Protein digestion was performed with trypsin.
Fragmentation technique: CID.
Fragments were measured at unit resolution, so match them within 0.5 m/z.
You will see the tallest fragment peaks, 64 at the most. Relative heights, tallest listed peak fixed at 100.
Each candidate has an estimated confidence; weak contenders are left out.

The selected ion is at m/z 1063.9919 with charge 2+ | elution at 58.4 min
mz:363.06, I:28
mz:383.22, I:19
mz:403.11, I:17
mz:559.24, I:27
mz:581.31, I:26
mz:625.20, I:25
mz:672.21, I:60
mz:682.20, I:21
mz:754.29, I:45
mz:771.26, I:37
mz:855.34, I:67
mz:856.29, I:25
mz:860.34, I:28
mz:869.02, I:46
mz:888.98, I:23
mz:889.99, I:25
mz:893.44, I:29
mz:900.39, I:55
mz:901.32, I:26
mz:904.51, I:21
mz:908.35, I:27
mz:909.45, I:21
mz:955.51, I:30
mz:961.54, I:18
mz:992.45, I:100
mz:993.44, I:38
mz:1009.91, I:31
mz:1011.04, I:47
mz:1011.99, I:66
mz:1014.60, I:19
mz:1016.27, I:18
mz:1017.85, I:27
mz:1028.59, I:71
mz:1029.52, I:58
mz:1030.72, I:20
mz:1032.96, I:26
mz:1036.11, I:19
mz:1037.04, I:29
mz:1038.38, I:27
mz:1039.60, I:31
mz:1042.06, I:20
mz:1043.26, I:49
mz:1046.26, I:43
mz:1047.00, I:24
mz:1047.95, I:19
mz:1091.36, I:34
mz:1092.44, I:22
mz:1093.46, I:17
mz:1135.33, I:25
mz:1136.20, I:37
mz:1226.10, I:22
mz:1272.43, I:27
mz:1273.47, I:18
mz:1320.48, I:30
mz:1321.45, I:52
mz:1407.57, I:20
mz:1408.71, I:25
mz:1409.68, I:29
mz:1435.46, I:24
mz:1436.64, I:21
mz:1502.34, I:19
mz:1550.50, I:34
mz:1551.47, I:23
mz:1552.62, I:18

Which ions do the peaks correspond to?
625.20: y5, 754.29: y6 +E, 855.34: y7 +T, 992.45: y8 +H, 1091.36: y9 +V, 1320.48: y11 +TQ, 1435.46: y12 +D, 1550.50: y13 +D, 869.02: y15^2 +SV, 908.35: b7, 1135.33: b9 +QV, 1272.43: b10 +H, 559.24: b4-H2O, 363.06: a2, 856.29: y7 isotope, 993.44: y8 isotope, 1092.44: y9 isotope, 1273.47: b10 isotope, 1436.64: y12 isotope, 1551.47: y13 isotope

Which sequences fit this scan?
(+57.02)-FWSVDDTQVHTEYSSLR (prob. 90%)

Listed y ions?
y5, y6, y7, y8, y9, y11, y12, y13 and y15.